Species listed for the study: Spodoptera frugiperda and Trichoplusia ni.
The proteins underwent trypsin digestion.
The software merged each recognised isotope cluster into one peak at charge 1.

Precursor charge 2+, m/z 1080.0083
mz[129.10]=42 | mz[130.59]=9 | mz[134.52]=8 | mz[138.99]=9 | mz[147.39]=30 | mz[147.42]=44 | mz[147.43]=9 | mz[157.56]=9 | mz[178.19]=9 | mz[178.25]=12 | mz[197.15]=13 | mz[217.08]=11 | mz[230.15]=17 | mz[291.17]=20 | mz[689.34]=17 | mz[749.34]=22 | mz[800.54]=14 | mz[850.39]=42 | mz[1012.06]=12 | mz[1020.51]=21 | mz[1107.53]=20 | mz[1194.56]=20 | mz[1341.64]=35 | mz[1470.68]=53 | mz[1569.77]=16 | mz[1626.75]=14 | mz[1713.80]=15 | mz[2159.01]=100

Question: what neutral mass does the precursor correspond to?
2158.002 Da, which is the difference m/z − 1.00728 multiplied by 2.

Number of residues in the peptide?
Peptide length = 21 residues.

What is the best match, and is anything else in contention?
TKSESGVEFSSGITSNQESGK
Est. probability: 99%

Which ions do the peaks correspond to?
129.10 → y1-H2O
217.08 → int(SE)
230.15 → b2
291.17 → y3
689.34 → b7
749.34 → y7
850.39 → y8
1020.51 → y10
1107.53 → y11
1194.56 → y12
1341.64 → y13
1470.68 → y14
1569.77 → y15
1626.75 → y16
1713.80 → y17
2159.01 → p

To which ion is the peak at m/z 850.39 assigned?
The signal at m/z 850.39 is annotated y8: the last 8 residues (TSNQESGK), charge 1+.

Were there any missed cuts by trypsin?
The sequence shows 1: after K2.

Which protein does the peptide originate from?
Voltage-dependent anion-selective channel-like isoform X1 (LOC113507651, A0A7E5WZN8, Trichoplusia ni), residues 119 to 139.

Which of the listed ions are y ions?
y3, y7, y8, y10, y11, y12, y13, y14, y15, y16 and y17.